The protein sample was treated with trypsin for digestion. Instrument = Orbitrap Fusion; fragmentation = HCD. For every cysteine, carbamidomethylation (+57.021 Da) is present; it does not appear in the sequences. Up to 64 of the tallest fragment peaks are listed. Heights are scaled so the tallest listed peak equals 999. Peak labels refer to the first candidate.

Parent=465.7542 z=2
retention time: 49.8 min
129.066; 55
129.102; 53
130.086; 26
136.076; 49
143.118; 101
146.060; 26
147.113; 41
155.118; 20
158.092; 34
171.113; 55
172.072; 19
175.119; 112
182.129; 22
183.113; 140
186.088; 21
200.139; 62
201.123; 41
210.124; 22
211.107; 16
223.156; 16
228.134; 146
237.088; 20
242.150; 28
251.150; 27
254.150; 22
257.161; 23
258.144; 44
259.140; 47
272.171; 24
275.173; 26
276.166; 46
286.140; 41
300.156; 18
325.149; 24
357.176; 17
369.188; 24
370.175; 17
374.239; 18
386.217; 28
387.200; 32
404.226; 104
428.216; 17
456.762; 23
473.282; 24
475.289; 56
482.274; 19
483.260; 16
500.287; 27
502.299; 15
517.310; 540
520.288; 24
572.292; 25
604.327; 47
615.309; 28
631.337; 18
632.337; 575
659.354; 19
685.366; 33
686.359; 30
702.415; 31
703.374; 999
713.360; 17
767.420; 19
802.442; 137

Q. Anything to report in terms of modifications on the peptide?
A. None to report.

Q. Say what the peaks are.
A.
- y1 +R, 175.119
- y2 +T, 276.166
- y3 +Q, 404.226
- y4 +L, 517.310
- y5 +D, 632.337
- y6 +A, 703.374
- y7 +V, 802.442
- b2 +GA, 129.066
- b3 +V, 228.134
- y1-NH3, 158.092
- y2-NH3, 259.140
- y3-H2O, 386.217
- y3-NH3, 387.200
- y4-NH3, 500.287
- y5-NH3, 615.309
- y6-H2O, 685.366
- b3-H2O, 210.124
- a3, 200.139
- int. AV-CO, 143.118
- int. AV, 171.113
- int. LQ, 242.150
- int. VAD, 286.140
- int. ADL, 300.156
- int. DLQ, 357.176
- int. ADLQ, 428.216

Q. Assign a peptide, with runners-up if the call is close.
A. GAVADLQTR 0.99

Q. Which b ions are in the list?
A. b2 and b3.

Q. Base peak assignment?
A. The m/z 703.374 peak is y6, meaning the last 6 residues (ADLQTR), charge 1+.